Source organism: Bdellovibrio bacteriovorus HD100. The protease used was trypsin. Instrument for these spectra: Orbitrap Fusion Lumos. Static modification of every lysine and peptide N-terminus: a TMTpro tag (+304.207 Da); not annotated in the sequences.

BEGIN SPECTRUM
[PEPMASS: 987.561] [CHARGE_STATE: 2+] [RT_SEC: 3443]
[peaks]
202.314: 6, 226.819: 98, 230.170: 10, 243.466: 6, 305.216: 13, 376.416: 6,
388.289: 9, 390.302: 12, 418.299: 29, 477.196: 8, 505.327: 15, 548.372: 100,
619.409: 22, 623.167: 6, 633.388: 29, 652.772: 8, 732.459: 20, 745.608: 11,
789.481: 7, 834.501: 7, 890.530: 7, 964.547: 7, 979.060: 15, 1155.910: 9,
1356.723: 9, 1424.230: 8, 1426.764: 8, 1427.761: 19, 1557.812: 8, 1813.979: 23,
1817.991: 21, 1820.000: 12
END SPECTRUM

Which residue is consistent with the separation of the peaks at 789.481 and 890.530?
gap=101.049; residue=threonine (T); residue mass=101.048

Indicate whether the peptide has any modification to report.
Modifications to report: none.

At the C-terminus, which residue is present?
K = lysine.

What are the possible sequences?
LSGAVGTYSSQAPK (99%)

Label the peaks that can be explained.
whole tag 305.22, a1 390.30, b1 418.30, b2 505.33, y2 548.37, y3 619.41, b4 633.39, b5 732.46, b6 789.48, y5 834.50, b7 890.53, parent-NH3(2+) 979.06, b12 1426.76

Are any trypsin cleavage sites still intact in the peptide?
No missed cleavages.

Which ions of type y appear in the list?
y2, y3 and y5.

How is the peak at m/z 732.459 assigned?
Assignment for m/z 732.459: b5, i.e. the first 5 residues (LSGAV), charge 1+.

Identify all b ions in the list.
b1, b2, b4, b5, b6, b7 and b12.